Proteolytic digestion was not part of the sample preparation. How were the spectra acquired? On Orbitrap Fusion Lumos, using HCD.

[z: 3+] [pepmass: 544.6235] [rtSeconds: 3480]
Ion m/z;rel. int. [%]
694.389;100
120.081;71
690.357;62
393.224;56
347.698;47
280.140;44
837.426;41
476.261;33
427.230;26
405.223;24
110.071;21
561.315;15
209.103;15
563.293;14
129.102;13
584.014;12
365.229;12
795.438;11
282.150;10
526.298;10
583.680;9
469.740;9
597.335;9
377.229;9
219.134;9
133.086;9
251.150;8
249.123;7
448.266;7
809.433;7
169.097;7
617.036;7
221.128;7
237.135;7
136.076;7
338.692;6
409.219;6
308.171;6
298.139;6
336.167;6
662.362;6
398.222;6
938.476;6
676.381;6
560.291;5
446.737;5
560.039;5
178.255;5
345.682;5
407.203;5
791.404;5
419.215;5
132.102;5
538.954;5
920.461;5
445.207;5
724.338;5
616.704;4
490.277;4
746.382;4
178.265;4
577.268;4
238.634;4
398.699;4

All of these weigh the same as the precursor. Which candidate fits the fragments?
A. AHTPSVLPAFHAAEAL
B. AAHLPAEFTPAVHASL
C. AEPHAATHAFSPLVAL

Final answer: B, AAHLPAEFTPAVHASL. Matches (b and y ions) = 3 for A, 19 for B and 3 for C.

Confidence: 0.99
Peak identities:
mz,ion
132.102,y1
219.134,y2
427.230,y4
526.298,y5
597.335,y6
694.389,y7
347.698,y7 2+
795.438,y8
398.222,y8 2+
280.140,b3
393.224,b4
490.277,b5
561.315,b6
690.357,b7
345.682,b7 2+
837.426,b8
419.215,b8 2+
938.476,b9
469.740,b9 2+
409.219,y4-H2O
676.381,y7-H2O
338.692,y7-H2O 2+
920.461,b9-H2O
365.229,a4
662.362,a7
809.433,a8
169.097,internal PA
209.103,internal AH
221.128,internal FT-CO
237.135,internal VH
249.123,internal FT
251.150,internal HL
298.139,internal PAE
308.171,internal AVH
405.223,internal PAVH
445.207,internal PAEF
476.261,internal PAVHA
563.293,internal PAVHAS
110.071,immonium H
120.081,immonium F